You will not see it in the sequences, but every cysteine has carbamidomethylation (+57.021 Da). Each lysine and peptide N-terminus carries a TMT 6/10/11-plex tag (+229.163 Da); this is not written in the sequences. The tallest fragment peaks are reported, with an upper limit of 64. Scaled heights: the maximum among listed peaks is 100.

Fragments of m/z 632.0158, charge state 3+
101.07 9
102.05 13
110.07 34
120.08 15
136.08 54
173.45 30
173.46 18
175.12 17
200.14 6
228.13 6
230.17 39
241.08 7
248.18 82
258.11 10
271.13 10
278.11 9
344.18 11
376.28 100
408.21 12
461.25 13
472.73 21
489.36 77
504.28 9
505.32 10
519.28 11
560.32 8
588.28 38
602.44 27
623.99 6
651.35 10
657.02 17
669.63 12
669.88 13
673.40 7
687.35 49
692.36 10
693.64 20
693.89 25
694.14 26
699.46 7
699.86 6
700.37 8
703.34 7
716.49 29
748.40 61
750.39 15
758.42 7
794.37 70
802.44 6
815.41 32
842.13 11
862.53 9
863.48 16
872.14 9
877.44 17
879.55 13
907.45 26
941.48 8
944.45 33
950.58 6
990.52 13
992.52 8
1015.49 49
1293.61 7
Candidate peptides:
#1 QDDVQEAYNLIK [confident, 99%]
Monoisotopic mass: 1893.0249 Da
Precursor mass error: +0.3 ppm
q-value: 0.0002
Observed mass: 1893.026 Da
Order taken from the database: Q1-D3
Peak identities: 101.07 -> Imm-Q | 102.05 -> Imm-E | 136.08 -> Imm-Y | 230.17 -> whole tag | 376.28 -> y1 | 489.36 -> y2 | 588.28 -> b3 | 602.44 -> y3 | 687.35 -> b4 | 699.46 -> y4-NH3 | 716.49 -> y4 | 815.41 -> b5 | 879.55 -> y5 | 944.45 -> b6 | 950.58 -> y6 | 1015.49 -> b7

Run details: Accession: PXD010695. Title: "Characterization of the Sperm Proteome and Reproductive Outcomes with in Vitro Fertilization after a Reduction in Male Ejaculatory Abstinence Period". Derived from Homo sapiens. Sample details: material: sperm from semen; clinical group: normal. The sample was digested using trypsin. The instrument in this experiment was Orbitrap Fusion; ions were fragmented by HCD.